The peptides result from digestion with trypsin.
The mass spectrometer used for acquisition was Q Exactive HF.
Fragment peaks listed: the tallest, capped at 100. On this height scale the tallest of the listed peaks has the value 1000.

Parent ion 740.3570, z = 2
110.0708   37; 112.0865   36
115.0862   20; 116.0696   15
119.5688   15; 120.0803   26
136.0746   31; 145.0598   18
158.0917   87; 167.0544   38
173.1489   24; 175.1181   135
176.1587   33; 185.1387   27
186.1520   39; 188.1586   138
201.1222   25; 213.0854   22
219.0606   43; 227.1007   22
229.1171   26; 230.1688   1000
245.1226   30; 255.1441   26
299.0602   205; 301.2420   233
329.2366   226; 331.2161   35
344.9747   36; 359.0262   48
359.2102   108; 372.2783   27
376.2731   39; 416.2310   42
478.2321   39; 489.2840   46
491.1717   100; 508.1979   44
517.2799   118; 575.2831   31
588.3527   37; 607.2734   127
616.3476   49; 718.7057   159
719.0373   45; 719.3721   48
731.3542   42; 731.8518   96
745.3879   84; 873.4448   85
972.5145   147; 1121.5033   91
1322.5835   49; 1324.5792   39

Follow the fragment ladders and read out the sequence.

The neutral mass calculated from the precursor m/z 740.3570 and charge 2+ is 1478.699 Da.

y series | from C-terminus | start H2O + H+ (19.018):
y1 175.1181: +156.1003 = R
y? 508.1979: +333.0798 = a gap of unknown composition
y? 1121.5033: +613.3054 = a gap of unknown composition
From the last y ion to the intact peptide (MH+): 358.20 = E with the terminal +229.16

b ladder (N-terminus first), start = proton (1.007):
b1 359.2102: +358.2029 = E with the terminal +229.16
b2 416.2310: +57.0208 = G
b3 517.2799: +101.0489 = T
b4 616.3476: +99.0677 = V
b5 745.3879: +129.0403 = E
b6 873.4448: +128.0569 = Q
b7 972.5145: +99.0697 = V

Partial sequence: [TMT6plex]-EGTVEQV[333.0798]R.

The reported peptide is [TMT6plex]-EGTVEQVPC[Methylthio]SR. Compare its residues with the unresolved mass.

- PC[Methylthio]S: calculated 333.082, observed 333.0798
The whole peptide comes to 1478.706 Da, against 1478.699 measured.

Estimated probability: 99%
Peak labels: 112.0865 Imm-R-17; 158.0917 y1-17; 175.1181 y1; 230.1688 intact tag; 245.1226 y2-17; 331.2161 a1; 359.2102 b1; 416.2310 b2; 489.2840 a3; 491.1717 y4-17; 508.1979 y4; 517.2799 b3; 588.3527 a4; 616.3476 b4; 731.3542 p-18^2; 745.3879 b5; 873.4448 b6; 972.5145 b7; 1121.5033 y10